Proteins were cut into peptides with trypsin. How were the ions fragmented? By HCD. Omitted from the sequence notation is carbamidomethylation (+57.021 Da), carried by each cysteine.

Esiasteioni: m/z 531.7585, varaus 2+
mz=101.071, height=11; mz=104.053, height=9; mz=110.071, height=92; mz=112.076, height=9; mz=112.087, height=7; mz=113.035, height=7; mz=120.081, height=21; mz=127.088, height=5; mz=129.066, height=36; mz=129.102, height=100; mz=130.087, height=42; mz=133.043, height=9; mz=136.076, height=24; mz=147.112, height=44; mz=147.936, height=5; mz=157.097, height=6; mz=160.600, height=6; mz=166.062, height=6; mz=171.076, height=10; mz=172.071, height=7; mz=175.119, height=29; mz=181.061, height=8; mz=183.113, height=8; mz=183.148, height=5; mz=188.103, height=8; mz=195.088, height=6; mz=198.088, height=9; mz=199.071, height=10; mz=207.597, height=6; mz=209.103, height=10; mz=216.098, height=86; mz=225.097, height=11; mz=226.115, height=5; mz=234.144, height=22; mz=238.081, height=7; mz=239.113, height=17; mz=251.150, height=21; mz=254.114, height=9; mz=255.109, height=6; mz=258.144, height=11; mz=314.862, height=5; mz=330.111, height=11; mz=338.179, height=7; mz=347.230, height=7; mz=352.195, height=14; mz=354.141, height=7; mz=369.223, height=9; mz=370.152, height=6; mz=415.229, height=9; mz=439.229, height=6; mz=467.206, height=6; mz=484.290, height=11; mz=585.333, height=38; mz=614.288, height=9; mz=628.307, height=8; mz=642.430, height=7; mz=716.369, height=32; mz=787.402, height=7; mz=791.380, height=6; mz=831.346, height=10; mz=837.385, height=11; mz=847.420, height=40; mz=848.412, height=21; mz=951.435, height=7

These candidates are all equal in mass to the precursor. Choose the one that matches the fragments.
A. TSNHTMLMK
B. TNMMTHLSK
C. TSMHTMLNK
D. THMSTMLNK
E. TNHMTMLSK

The answer is B.

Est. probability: 0.99
Assigned peaks: 147.11: y(1) | 234.14: y(2) | 347.23: y(3) | 484.29: y(4) | 585.33: y(5) | 716.37: y(6) | 847.42: y(7) | 216.10: b(2) | 129.10: y(1)-H2O | 130.09: y(1)-NH3 | 198.09: b(2)-H2O | 199.07: b(2)-NH3 | 330.11: b(3)-NH3 | 188.10: a(2) | 239.11: internal TH | 251.15: internal HL | 338.18: internal HLS | 352.20: internal THL | 370.15: internal MTH | 439.23: internal THLS | 104.05: imm M | 110.07: imm H